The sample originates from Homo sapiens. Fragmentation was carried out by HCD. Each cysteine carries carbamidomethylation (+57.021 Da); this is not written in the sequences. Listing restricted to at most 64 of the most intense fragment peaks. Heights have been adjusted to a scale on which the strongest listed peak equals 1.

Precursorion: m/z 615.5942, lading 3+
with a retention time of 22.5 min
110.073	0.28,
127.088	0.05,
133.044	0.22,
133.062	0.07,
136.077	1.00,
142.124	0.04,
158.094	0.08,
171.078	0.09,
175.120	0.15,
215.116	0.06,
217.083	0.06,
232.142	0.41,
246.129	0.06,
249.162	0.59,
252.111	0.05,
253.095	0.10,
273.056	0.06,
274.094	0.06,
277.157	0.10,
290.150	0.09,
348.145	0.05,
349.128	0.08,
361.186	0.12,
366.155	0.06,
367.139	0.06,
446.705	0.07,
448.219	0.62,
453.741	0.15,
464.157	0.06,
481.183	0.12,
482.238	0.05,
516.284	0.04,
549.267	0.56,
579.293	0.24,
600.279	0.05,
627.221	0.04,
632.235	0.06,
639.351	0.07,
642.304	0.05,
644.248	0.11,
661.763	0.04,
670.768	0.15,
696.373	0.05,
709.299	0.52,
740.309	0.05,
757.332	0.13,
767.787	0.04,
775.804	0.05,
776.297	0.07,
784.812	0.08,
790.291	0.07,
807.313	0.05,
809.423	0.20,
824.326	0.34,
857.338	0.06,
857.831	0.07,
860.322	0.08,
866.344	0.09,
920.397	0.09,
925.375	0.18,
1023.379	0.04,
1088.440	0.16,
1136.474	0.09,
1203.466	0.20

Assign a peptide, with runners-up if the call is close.
LYNNHN[+0.9840]YTDCTSEGR
Certainty: 0.99

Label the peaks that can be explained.
110.073  immonium H
133.044  immonium C(cam)
136.077  immonium Y
158.094  y1-NH3+
175.120  y1+
215.116  y2-NH3+
217.083  internal TD
232.142  y2+
249.162  a2+
252.111  internal NH
253.095  internal HN[+0.9840]
277.157  b2+
361.186  y3+
366.155  internal NNH
367.139  internal NHN[+0.9840]
448.219  y4+
481.183  internal NNHN[+0.9840]
549.267  y5+
642.304  b5+
661.763  y11-H2O++
670.768  y11++
709.299  y6+
740.309  b6-NH3+
757.332  b6+
775.804  y13-H2O++
776.297  y13-NH3++
784.812  y13++
807.313  b13++
824.326  y7+
857.338  y14-H2O++
857.831  y14-NH3++
866.344  y14++
920.397  b7+
925.375  y8+
1088.440  y9+
1136.474  b9+
1203.466  y10+

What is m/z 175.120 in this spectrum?
Peak at m/z 175.120, assigned y1+: the last residue (R), charge 1+.

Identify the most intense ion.
m/z 136.077 is due to immonium Y, that is, the immonium ion of tyrosine.